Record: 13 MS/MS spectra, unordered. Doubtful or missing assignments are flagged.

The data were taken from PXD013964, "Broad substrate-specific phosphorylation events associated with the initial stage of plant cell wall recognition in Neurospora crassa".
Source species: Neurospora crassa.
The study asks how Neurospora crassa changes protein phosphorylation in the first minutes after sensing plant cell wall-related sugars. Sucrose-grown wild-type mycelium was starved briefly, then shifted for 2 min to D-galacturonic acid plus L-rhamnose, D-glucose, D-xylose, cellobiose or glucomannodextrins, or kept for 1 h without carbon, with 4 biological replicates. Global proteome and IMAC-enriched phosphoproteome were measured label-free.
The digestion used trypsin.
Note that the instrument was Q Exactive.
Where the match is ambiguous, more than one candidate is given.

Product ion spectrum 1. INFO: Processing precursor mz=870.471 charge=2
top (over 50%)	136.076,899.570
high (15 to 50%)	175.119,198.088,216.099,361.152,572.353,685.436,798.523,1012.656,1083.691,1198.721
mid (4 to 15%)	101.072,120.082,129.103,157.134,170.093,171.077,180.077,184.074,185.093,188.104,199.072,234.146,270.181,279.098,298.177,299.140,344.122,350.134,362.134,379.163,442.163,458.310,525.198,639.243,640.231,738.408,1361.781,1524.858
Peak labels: 175.119 y1 +R, 458.310 y4 +GLL, 572.353 y5 +N, 685.436 y6 +I, 798.523 y7 +L, 899.570 y8 +T, 1012.656 y9 +L, 1083.691 y10 +A, 1198.721 y11 +D, 1361.781 y12 +Y, 1524.858 y13 +Y, 216.099 b2 +QS, 379.163 b3 +Y, 198.088 b2-H2O, 199.072 b2-NH3, 361.152 b3-H2O, 362.134 b3-NH3, 525.198 b4-NH3, 639.243 b5-H2O, 640.231 b5-NH3, 101.072 a1, 188.104 a2, 279.098 internal-YD, 350.134 internal-YDA, 442.163 internal-YYD, 136.076 Imm-Y
Proposed sequence: QSYYDALTLINGLLR
Probability correct: 99%
Lower-ranked matches: none close

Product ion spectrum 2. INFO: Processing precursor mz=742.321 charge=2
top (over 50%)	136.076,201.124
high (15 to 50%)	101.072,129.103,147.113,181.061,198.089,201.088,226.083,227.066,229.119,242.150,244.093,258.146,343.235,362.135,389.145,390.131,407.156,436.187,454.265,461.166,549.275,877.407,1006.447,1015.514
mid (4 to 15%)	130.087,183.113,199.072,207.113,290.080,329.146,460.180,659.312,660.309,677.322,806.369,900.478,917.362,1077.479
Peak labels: 147.113 y1 +K, 436.187 y3 +C(+57.02)E, 549.275 y4 +L, 677.322 y5 +Q, 806.369 y6 +E, 877.407 y7 +A, 1006.447 y8 +E, 1077.479 y9 +A, 244.093 b2 +QD, 407.156 b3 +Y, 129.103 y1-H2O, 130.087 y1-NH3, 258.146 y2-H2O, 659.312 y5-H2O, 660.309 y5-NH3, 226.083 b2-H2O, 227.066 b2-NH3, 389.145 b3-H2O, 390.131 b3-NH3, 460.180 b4-H2O, 461.166 b4-NH3, 917.362 b8-H2O, 101.072 a1, 201.088 internal-AE, 242.150 internal-QL, 290.080 internal-C(+57.02)E, 329.146 internal-AEQ, 136.076 Imm-Y
Proposed sequence: QDYAEAEQLC(+57.02)EK
Probability correct: 99%
Lower-ranked matches: none close

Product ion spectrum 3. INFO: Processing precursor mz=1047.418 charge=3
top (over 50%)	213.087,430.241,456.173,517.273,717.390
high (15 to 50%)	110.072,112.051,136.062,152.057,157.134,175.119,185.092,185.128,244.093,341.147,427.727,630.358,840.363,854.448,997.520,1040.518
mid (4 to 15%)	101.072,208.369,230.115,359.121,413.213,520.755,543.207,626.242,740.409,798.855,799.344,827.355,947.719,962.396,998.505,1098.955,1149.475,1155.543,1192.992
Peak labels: 175.119 y1 +R, 430.241 y4 +PGT, 517.273 y5 +S, 630.358 y6 +L, 717.390 y7 +S, 854.448 y8 +H, 427.727 y8^2, 1040.518 y10 +GE, 520.755 y10^2, 1155.543 y11 +D, 185.128 b2 +IA, 413.213 y4-NH3, 798.855 y15-H3PO4^2, 157.134 a2, 185.092 internal-SP, 213.087 internal-PD, 244.093 internal-DQ, 341.147 internal-PDQ, 359.121 internal-DQD, 456.173 internal-PDQD, 543.207 internal-PDQDS, 101.072 Imm-Q, 110.072 Imm-H
Proposed sequence: IAPDQDSTSADEDTS(+79.97)ENEDGEHSLSPGTR
Probability correct: 45%
Lower-ranked matches: IAPDQDS(+79.97)TSADEDTSENEDGEHSLSPGTR - 15%; IAPDQDSTS(+79.97)ADEDTSENEDGEHSLSPGTR - 15%; IAPDQDST(+79.97)SADEDTSENEDGEHSLSPGTR - 5%; something else - 20%
The fragments leave the site open.

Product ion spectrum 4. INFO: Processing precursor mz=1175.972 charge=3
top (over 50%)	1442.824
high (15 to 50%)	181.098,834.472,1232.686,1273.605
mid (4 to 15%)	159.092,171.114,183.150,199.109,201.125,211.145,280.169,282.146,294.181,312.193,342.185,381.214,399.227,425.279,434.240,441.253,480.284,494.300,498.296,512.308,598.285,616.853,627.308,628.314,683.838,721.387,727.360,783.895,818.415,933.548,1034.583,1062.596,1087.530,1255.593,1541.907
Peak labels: 434.240 y4, 721.387 y7 +SSL, 834.472 y8 +I, 933.548 y9 +V, 1034.583 y10 +T, 1232.686 y12 +PT, 616.853 y12^2, 1442.824 y14 +PL, 1541.907 y15 +V, 201.125 b2 +LS, 399.227 b4 +PT, 498.296 b5 +V, 1087.530 b11, 1273.605 b12 +W, 280.169 b3-H2O, 381.214 b4-H2O, 480.284 b5-H2O, 1255.593 b12-H2O, 171.114 internal-LG, 181.098 internal-PT-H2O, 183.150 internal-PL-CO, 199.109 internal-PT, 211.145 internal-PL, 294.181 internal-PTL-H2O, 312.193 internal-PTL, 425.279 internal-PTLL, 512.308 internal-PTLLS, 598.285 internal-PTVNAD, 159.092 Imm-W
Proposed sequence: LSPTVNADTSTWPTLLSSLVPLPTTVISSLGTTR
Probability correct: 90%
Lower-ranked matches: none close

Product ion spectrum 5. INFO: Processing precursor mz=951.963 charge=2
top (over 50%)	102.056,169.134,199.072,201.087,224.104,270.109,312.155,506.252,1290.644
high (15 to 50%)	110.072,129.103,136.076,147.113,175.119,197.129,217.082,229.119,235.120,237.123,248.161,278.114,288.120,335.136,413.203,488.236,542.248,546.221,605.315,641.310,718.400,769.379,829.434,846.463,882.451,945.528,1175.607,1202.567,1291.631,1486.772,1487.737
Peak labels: 147.113 y1 +K, 248.161 y2 +T, 506.252 y4 +EE, 605.315 y5 +V, 718.400 y6 +I, 846.463 y7 +Q, 945.528 y8 +V, 1290.644 y11 +DTE, 1486.772 y13 +PV, 217.082 b2 +ES, 288.120 b3 +A, 129.103 y1-H2O, 488.236 y4-H2O, 829.434 y7-NH3, 199.072 b2-H2O, 270.109 b3-H2O, 102.056 a1, 169.134 internal-PV-CO, 197.129 internal-PV, 201.087 internal-AE, 229.119 internal-EV, 312.155 internal-PVD, 413.203 internal-PVDT, 542.248 internal-PVDTE
Proposed sequence: ESAEPVDTEVQIVEETK
Probability correct: 99%
Lower-ranked matches: none close

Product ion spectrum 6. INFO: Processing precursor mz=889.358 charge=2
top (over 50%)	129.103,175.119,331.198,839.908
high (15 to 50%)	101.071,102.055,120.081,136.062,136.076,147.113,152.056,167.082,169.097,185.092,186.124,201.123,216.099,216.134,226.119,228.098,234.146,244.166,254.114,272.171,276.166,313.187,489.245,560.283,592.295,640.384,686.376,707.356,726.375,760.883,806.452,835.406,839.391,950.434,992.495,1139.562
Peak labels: 175.119 y1 +R, 489.245 y4 +ANE, 560.283 y5 +A, 707.356 y6 +F, 835.406 y7 +Q, 950.434 y8 +D, 216.099 b2 +TN, 101.071 Imm-Q, 102.055 Imm-E, 120.081 Imm-F
Proposed sequence: TNTS(+79.97)GTWDQFAANER
Probability correct: 35%
Lower-ranked matches: TNT(+79.97)SGTWDQFAANER - 35%; TNTSGT(+79.97)WDQFAANER - 15%
The fragments leave the site open.

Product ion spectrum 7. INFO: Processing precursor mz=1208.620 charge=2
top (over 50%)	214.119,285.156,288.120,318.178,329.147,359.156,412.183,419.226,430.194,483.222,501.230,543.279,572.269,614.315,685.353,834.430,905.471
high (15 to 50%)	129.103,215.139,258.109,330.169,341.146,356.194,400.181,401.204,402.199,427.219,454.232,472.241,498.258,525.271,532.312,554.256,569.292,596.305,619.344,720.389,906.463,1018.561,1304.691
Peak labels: 318.178 y3 +GNK, 419.226 y4 +T, 532.312 y5 +L, 619.344 y6 +S, 720.389 y7 +T, 834.430 y8 +N, 905.471 y9 +A, 1018.561 y10 +L, 1304.691 y13 +TNA, 215.139 b2 +IT, 330.169 b3 +D, 401.204 b4 +A, 472.241 b5 +A, 543.279 b6 +A, 614.315 b7 +A, 685.353 b8 +A, 129.103 y1-H2O, 402.199 y4-NH3, 454.232 b5-H2O, 525.271 b6-H2O, 596.305 b7-H2O, 214.119 internal-VN, 258.109 internal-DAA, 285.156 internal-AVN, 288.120 internal-TDA, 329.147 internal-VND, 356.194 internal-AAVN, 359.156 internal-TDAA, 400.181 internal-AVND, 430.194 internal-NDVT
Proposed sequence: ITDAAAAAVNDVTNALANTSLTGNK
Probability correct: 99%
Lower-ranked matches: none close

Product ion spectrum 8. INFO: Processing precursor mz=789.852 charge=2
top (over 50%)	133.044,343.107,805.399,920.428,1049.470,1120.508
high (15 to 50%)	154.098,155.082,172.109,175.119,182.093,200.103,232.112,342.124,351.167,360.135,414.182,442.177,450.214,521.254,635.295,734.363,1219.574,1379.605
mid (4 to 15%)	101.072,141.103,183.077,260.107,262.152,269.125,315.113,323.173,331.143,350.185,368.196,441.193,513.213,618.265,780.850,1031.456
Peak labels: 175.119 y1 +R, 262.152 y2 +S, 450.214 y4 +GM, 521.254 y5 +A, 635.295 y6 +N, 734.363 y7 +V, 805.399 y8 +A, 920.428 y9 +D, 1049.470 y10 +E, 1120.508 y11 +A, 1219.574 y12 +V, 1379.605 y13 +C(+57.02), 200.103 b2 +QA, 360.135 b3 +C(+57.02), 618.265 y6-NH3, 1031.456 y10-H2O, 182.093 b2-H2O, 183.077 b2-NH3, 342.124 b3-H2O, 343.107 b3-NH3, 441.193 b4-H2O, 442.177 b4-NH3, 513.213 b5-NH3, 101.072 a1, 172.109 a2, 780.850 precursor-H2O^2, 232.112 internal-C(+57.02)V-CO, 260.107 internal-C(+57.02)V, 331.143 internal-AC(+57.02)V, 133.044 Imm-C(cam)
Proposed sequence: QAC(+57.02)VAEDAVNAGMSR
Probability correct: 99%
Lower-ranked matches: none close

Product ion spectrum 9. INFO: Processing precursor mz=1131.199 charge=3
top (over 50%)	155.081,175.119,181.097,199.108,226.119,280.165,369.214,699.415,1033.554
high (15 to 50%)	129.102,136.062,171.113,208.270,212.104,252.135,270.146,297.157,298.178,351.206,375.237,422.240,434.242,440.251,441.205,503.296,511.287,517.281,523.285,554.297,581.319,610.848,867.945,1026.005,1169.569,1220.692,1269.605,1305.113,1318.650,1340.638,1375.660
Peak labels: 175.119 y1 +R, 581.319 y5, 440.251 y8^2 +GQL, 1033.554 y10 +PG, 517.281 y10^2, 1305.113 y26^2, 441.205 b5-H2O, 554.297 b6-H2O, 212.104 internal-GPG, 226.119 internal-PAG, 252.135 internal-APT-H2O, 270.146 internal-APT, 297.157 internal-PGAA
Proposed sequence: SGSLNINPNPAGPGAAPTM(+15.99)IAS(+79.97)PM(+15.99)PGGQLPATHR
Probability correct: 40%
Lower-ranked matches: S(+79.97)GSLNINPNPAGPGAAPTM(+15.99)IASPM(+15.99)PGGQLPATHR - 10%; something else - 50%
The fragments leave the site open.

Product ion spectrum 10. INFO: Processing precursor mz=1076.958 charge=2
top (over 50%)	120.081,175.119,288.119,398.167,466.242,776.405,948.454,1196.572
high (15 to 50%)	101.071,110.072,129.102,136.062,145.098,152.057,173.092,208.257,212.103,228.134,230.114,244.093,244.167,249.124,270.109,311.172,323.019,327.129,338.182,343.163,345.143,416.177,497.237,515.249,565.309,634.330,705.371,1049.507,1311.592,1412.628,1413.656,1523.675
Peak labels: 175.119 y1 +R, 338.182 y2 +Y, 466.242 y3 +Q, 565.309 y4 +V, 173.092 b2 +TA, 288.119 b3 +D, 416.177 b5 +AG, 515.249 b6 +V, 634.330 y5-H3PO4, 705.371 y6-H3PO4, 776.405 y7-H3PO4, 948.454 y9-H3PO4, 1049.507 y10-H3PO4, 1196.572 y11-H3PO4, 1311.592 y12-H3PO4, 270.109 b3-H2O, 398.167 b5-H2O, 497.237 b6-H2O, 145.098 a2, 212.103 internal-QT-H2O, 228.134 internal-VQ, 230.114 internal-QT, 244.093 internal-DAG, 249.124 internal-FT, 327.129 internal-QTD-H2O, 343.163 internal-DAGV, 345.143 internal-QTD, 101.071 Imm-Q, 120.081 Imm-F
Proposed sequence: TADAGVQTDFTGDAAS(+79.97)VQYR
Probability correct: 99%
Lower-ranked matches: none close

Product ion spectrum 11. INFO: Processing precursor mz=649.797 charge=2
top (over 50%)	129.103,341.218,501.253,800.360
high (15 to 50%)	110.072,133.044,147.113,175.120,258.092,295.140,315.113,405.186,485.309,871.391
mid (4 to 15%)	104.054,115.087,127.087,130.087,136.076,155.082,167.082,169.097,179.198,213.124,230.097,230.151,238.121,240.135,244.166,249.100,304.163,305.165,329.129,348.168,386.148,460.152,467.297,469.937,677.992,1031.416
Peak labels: 147.113 y1 +K, 244.166 y2 +P, 341.218 y3 +P, 501.253 y4 +C(+57.02), 800.360 y7 +PSD, 871.391 y8 +A, 1031.416 y9 +C(+57.02), 129.103 y1-H2O, 130.087 y1-NH3, 315.113 internal-GPC(+57.02), 329.129 internal-PC(+57.02)A, 386.148 internal-GPC(+57.02)A, 460.152 internal-PSDC(+57.02), 133.044 Imm-C(cam)
Proposed sequence: IGPC(+57.02)APSDC(+57.02)PPK
Probability correct: 99%
Lower-ranked matches: none close

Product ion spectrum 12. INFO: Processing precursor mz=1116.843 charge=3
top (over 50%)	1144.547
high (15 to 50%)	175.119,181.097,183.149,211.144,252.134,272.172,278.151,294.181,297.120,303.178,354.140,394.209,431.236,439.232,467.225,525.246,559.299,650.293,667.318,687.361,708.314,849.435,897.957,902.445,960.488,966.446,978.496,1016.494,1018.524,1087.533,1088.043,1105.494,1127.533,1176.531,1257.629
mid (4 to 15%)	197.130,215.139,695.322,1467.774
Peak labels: 175.119 y1 +R, 303.178 y2 +Q, 431.236 y3 +Q, 559.299 y4 +Q, 687.361 y5 +Q, 902.445 y7 +SQ, 1016.494 y8 +N, 1087.533 y9 +A, 1144.547 y10 +G, 1257.629 y11 +I, 1467.774 y13 +PI, 1127.533 y10-NH3, 1088.043 y21-H3PO4^2, 297.120 b3-NH3, 354.140 b4-NH3, 467.225 b5-NH3, 667.318 b7-H3PO4, 978.496 b10-H3PO4, 183.149 internal-PL-CO, 197.130 internal-LT-H2O, 211.144 internal-PL, 215.139 internal-LT, 394.209 internal-PPAQ, 525.246 internal-PPAQM
Proposed sequence: QGQGLS(+79.97)NPLTPPAQMGGS(+79.97)PIIGANSQQQQQR
Probability correct: 55%
Lower-ranked matches: QGQGLSNPLT(+79.97)PPAQMGGS(+79.97)PIIGANSQQQQQR - 35%
The fragments leave the site open.

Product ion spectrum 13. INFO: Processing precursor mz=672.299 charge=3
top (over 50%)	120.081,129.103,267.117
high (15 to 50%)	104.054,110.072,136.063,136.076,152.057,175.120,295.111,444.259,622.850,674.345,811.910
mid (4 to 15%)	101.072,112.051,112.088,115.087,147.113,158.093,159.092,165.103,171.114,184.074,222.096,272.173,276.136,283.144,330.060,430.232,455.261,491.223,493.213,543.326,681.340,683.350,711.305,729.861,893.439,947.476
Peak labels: 175.120 y1 +R, 444.259 y4 +PTA, 543.326 y5 +V, 295.111 b2 +MY, 158.093 y1-NH3, 165.103 y3-H2O^2, 674.345 y12-H3PO4^2, 811.910 y14-H3PO4^2, 893.439 y15-H3PO4^2, 267.117 a2, 276.136 internal-FQ, 101.072 Imm-Q, 104.054 Imm-M, 110.072 Imm-H, 112.088 Imm-R-NH3, 120.081 Imm-F, 136.076 Imm-Y
Proposed sequence: MYFQPS(+79.97)RSHEEVPTAR
Probability correct: 45%
Lower-ranked matches: MYFQPSRS(+79.97)HEEVPTAR - 45%
The fragments leave the site open.